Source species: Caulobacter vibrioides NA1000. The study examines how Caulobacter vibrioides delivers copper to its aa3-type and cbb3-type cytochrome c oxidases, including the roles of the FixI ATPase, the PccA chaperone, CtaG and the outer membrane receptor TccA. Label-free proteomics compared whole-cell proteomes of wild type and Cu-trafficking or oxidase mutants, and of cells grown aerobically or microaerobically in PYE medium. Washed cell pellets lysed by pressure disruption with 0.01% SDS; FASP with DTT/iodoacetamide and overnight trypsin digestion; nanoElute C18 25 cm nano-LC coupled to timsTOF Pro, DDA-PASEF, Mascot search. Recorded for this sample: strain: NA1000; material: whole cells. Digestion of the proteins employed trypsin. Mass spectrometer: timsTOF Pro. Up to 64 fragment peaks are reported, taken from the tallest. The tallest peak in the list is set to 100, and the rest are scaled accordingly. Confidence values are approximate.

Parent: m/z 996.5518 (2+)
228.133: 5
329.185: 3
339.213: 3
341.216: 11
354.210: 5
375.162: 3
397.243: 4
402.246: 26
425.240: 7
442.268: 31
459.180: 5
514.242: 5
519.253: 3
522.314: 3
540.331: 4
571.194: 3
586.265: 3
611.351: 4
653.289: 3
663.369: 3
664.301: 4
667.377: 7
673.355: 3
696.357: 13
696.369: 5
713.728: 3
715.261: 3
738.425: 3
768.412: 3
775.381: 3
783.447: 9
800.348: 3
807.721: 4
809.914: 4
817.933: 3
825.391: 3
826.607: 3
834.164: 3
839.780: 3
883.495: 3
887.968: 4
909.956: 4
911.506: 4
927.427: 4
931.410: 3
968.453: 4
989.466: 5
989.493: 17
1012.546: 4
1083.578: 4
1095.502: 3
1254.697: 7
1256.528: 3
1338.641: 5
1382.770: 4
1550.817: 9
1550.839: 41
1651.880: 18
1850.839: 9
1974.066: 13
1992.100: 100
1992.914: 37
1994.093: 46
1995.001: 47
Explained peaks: 402.25 [y3 +QVR] | 783.45 [y7] | 911.51 [y8 +Q] | 1012.55 [y9 +T] | 1254.70 [y11 +IE] | 663.37 [y12 2+ +A] | 1550.84 [y15 +PAG] | 1651.88 [y16 +T] | 228.13 [b2 +NL] | 341.22 [b3 +I] | 442.27 [b4 +T] | 667.38 [b7 +PAG] | 738.43 [b8 +A] | 817.93 [y16-NH3 2+] | 425.24 [b4-NH3] | 1992.10 [precursor]
Hits:
* NLITPAGAIETQGPQVQVR | almost certain
Mods: none
Intensity explained: 45%
Protein's organism: Caulobacter vibrioides
Residues the ladder does not order: N1-L2, P5-G7, I9-E10, G13-V16, Q17-R19